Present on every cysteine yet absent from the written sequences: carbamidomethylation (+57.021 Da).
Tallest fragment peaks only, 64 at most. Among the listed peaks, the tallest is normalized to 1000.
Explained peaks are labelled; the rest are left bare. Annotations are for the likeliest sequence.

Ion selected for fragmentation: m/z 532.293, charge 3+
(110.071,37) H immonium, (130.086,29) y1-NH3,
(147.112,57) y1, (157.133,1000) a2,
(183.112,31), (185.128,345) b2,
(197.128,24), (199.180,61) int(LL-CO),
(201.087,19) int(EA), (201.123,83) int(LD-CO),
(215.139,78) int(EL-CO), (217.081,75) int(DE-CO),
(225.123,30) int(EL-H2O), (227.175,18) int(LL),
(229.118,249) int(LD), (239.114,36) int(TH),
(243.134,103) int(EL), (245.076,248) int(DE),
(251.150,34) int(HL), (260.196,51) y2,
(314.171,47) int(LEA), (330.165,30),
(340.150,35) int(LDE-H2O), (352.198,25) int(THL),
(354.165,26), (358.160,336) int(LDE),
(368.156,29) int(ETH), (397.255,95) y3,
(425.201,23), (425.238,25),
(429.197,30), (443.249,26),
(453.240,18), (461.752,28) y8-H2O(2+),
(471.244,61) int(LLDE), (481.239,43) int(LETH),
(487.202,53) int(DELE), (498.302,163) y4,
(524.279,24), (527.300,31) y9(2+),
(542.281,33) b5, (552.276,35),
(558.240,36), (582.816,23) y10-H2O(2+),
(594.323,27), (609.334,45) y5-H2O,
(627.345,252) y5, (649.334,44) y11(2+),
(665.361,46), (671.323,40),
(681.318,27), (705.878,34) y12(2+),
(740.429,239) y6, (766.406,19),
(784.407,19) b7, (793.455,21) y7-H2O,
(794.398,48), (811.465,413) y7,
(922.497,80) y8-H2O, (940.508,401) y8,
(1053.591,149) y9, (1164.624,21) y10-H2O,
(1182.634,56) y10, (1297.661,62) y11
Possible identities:
- ALLDELEALETHLK (almost certain, 99%)
Modifications: none
Chemical formula: C71H119N17O24
Bonds covered: 12 of 13
Order not fixed by the main ion series: A1-L2

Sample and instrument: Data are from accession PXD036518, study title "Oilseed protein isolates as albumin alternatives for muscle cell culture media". Sample details: organism: Brassica napus; material: rapeseed protein isolate; extract: alkaline extraction, acid precipitation, soluble at pH 7.2, ultrafiltration 3 kDa. The proteins were cleaved with trypsin. Fragmentation: HCD; instrument: Orbitrap Exploris 480.